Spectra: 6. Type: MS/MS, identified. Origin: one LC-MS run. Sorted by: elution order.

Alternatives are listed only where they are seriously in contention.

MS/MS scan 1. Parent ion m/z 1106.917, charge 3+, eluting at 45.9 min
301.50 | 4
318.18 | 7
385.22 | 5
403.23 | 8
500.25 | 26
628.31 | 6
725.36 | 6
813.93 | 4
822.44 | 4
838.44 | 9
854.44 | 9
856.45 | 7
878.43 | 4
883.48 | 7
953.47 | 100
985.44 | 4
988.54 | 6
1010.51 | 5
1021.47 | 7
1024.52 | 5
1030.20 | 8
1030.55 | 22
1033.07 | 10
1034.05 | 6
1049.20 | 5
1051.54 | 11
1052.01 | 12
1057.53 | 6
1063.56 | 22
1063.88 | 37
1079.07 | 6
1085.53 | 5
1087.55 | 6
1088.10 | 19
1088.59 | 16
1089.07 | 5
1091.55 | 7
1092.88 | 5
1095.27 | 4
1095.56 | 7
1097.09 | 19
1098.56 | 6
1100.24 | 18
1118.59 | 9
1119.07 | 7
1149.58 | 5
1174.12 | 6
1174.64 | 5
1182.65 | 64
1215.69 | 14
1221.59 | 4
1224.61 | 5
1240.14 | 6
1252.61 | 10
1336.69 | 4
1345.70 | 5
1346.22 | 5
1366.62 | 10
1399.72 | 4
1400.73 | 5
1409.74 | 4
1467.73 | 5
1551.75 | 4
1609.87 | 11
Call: IDRDQPLN[Deamidated]GLELGERPAPEARPGWTTVTVK selected as M+2, 90%
Measured neutral mass: 3317.729 Da (M+2 peak)
Peak labels: 953.47 b8; 1182.65 y22++; 500.25 b4; 1030.55 y28+++ M+1; 1100.24 precursor-H2O+++; 1088.59 y20-H2O++; 1215.69 y11; 1051.54 b19++; 1609.87 y15; 1033.07 y19++; 1252.61 b11; 854.44 b15++; 838.44 b7; 1030.20 y28+++; 883.48 y16++; 1240.14 y23++; 628.31 b5; 1174.12 y22-NH3++; 988.54 y9; 725.36 b6; 385.22 b3; 1224.61 a11; 1400.73 y26-NH3++; 1089.07 y20-NH3++; 1551.75 b14; 1336.69 y25-NH3++

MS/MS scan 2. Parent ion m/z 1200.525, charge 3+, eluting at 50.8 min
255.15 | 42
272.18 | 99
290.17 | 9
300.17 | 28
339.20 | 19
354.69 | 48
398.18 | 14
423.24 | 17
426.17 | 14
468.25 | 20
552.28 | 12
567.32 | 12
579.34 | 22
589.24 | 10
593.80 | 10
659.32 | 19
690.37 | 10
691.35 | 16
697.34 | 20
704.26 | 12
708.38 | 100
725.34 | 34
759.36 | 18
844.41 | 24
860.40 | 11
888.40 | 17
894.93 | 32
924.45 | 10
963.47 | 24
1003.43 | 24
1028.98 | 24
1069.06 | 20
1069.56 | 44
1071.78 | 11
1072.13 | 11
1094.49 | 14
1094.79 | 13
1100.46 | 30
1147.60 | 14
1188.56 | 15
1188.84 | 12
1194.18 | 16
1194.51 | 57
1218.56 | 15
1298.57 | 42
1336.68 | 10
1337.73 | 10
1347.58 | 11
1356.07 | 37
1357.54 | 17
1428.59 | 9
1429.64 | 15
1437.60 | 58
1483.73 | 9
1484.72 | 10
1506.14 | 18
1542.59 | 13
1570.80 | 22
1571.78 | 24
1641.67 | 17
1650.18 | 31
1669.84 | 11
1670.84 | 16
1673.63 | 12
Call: WISSNHYDC[Carbamidomethyl]SYEMHTGLAEMYVTDERFTR selected as M+1, 99%
Measured neutral mass: 3598.553 Da (M+1 peak)
Peak labels: 708.38 y5; 272.18 a2; 1437.60 y23++; 1194.51 precursor-NH3+++; 354.69 y5++; 1298.57 y21++; 1356.07 y22++; 725.34 b6; 894.93 y15++; 1650.18 y27++; 1100.46 y27+++; 300.17 b2; 1003.43 b8; 844.41 y14++; 1028.98 y17++; 963.47 y16++; 579.34 y4; 697.34 a6; 659.32 y10++; 1506.14 y24++; 759.36 y12++; 1641.67 y27-NH3++; 888.40 b7; 423.24 y3; 691.35 y5-NH3; 1194.18 precursor-H2O+++; 1429.64 y11-NH3; 1218.56 y20++; 426.17 internal SSNH; 1542.59 b12; 1673.63 b13; 860.40 a7; 1347.58 y22-NH3++; 924.45 y7; 593.80 y9++; 690.37 y5-H2O; 290.17 y4++; 1428.59 y23-H2O++

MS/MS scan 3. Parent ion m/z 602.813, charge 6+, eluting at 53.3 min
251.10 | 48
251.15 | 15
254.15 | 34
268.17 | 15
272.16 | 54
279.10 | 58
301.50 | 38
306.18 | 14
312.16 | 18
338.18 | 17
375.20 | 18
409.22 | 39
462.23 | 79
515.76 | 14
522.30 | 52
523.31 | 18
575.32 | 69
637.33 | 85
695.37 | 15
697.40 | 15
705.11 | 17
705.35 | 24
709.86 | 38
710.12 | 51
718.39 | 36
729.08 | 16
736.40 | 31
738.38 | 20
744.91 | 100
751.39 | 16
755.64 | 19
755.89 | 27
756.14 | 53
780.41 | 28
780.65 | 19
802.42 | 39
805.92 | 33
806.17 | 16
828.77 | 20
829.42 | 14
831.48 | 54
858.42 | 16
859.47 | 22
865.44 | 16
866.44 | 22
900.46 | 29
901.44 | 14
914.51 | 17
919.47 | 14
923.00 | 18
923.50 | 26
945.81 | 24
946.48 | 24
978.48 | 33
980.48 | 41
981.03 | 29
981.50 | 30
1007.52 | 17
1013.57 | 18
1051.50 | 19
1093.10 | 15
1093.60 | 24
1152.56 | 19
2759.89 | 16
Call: YDITVALHTDHC[Carbamidomethyl]PKDKLDGYVRPLLDISAER selected as M+1, 90%
Measured neutral mass: 3610.834 Da (M+1 peak)
Peak labels: 744.91 y13++; 462.23 y4; 575.32 y5; 279.10 b2; 272.16 internal TVA; 251.10 a2; 802.42 y14++; 254.15 internal TVA-H2O; 736.40 y13-NH3++; 923.50 y16++ M+1; 1093.60 y19++ M+1; 945.81 y24+++; 866.44 y22+++; 1013.57 y9; 375.20 y3; 923.00 y16++; 914.51 y16-NH3++; 729.08 y19+++; 1093.10 y19++

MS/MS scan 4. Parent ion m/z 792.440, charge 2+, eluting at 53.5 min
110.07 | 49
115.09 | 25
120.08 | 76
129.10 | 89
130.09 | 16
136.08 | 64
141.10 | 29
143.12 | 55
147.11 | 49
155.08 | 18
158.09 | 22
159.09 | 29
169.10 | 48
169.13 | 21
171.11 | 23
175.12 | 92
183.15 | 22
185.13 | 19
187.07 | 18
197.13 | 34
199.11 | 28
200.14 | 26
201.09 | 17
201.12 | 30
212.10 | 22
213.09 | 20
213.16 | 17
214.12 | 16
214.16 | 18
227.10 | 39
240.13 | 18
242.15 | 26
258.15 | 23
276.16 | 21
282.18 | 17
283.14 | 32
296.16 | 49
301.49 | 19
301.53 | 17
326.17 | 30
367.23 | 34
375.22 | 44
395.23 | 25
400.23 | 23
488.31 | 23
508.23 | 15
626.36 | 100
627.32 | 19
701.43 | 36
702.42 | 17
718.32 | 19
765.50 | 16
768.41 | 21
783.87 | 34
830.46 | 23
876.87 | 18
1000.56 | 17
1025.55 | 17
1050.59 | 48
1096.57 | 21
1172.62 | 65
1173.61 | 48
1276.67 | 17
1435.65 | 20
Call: QIAVN[Deamidated]GGLEGGVIVEK, 90%
Measured neutral mass: 1582.865 Da
Peak labels: 129.10 y1-H2O; 1172.62 y12; 147.11 y1; 296.16 b3-NH3; 375.22 y3; 701.43 y7; 242.15 b2; 395.23 b4-NH3; 258.15 y2-H2O; 830.46 y8; 488.31 y4; 276.16 y2; 1096.57 b12; 214.16 a2; 1000.56 y10; 130.09 y1-NH3; 214.12 internal GGV

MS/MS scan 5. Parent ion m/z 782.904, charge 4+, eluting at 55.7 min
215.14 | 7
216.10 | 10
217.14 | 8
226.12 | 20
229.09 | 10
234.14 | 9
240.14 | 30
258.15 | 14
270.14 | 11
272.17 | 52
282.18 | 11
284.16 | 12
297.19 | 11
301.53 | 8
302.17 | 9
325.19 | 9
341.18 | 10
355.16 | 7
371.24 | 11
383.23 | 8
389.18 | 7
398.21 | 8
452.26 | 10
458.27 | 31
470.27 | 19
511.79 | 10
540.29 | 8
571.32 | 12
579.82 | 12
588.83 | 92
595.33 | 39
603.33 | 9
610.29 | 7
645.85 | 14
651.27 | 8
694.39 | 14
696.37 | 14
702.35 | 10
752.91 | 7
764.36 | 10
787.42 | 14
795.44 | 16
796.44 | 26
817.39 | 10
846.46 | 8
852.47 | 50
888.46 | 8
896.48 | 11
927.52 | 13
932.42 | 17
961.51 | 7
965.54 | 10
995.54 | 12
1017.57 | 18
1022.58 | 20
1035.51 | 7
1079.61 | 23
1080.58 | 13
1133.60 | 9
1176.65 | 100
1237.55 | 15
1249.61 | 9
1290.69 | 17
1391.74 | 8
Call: NNKLTMDDFTGVTVSLTNPGGLGTVHSVPR selected as M+1, 99%
Measured neutral mass: 3127.587 Da (M+1 peak)
Peak labels: 1176.65 y12; 588.83 y12++; 272.17 y2; 852.47 y8; 595.33 y5; 458.27 y4; 240.14 internal TGV-H2O; 796.44 y16++; 1079.61 y11; 1022.58 y10; 470.27 b4; 932.42 b8; 1290.69 y13; 795.44 y7; 1237.55 b11; 694.39 y6; 645.85 y13++; 696.37 y14++; 787.42 y16-H2O++; 258.15 internal TGV; 571.32 b5; 284.16 internal SVP; 579.82 y12-H2O++; 371.24 y3; 896.48 y18++; 511.79 y10++; 702.35 b6; 229.09 b2; 965.54 y9; 817.39 b7; 216.10 internal TN; 452.26 b4-H2O; 302.17 internal SLT; 325.19 internal PGGL; 1391.74 y14; 540.29 y11++; 610.29 b11-H2O++; 215.14 internal LT; 752.91 y15++

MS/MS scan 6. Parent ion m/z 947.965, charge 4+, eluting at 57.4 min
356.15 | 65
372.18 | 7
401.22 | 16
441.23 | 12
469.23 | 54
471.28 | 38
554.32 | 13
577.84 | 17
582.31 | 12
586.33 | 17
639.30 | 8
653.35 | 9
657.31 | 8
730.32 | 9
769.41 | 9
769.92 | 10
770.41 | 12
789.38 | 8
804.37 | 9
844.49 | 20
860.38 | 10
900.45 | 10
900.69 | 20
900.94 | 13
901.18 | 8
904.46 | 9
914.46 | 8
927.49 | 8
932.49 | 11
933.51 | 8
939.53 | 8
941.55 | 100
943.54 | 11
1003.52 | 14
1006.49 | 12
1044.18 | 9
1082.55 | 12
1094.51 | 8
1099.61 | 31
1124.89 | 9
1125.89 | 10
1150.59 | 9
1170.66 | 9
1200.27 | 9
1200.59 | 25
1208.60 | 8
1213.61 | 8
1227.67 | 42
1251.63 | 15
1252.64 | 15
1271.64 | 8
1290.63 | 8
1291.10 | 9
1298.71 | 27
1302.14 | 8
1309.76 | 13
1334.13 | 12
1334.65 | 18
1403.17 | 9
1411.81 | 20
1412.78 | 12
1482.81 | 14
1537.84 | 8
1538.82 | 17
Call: TSPEELIAAAHSSC[Carbamidomethyl]FNM[Oxidation]AFSHALAGAGTPPTRLETK selected as M+2, 85%
Measured neutral mass: 3787.831 Da (M+2 peak)
Peak labels: 941.55 y8; 356.15 internal PEE; 469.23 internal PEEL; 1227.67 y12; 471.28 y8++; 1099.61 y10; 1298.71 y13; 1411.81 y14; 900.69 y34++++ M+1; 844.49 y7; 1482.81 y15; 900.94 y34++++ M+2; 1006.49 y29+++; 582.31 internal PEELI; 1334.13 y25++; 900.45 y34++++; 1170.66 y11; 1200.27 y34+++; 653.35 internal PEELIA; 1044.18 y30+++; 1124.89 y32+++; 1302.14 y25-CH4SO++; 1290.63 y24++; 639.30 b6-H2O; 927.49 y18++; 901.18 y34++++ M+3; 657.31 b6; 372.18 internal EEL

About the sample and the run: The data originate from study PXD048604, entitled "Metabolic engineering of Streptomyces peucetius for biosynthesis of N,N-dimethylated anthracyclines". Species of origin: Streptomyces peucetius subsp. caesius. The enzyme used for digestion was trypsin. MS/MS on Q Exactive HF, fragmentation by HCD.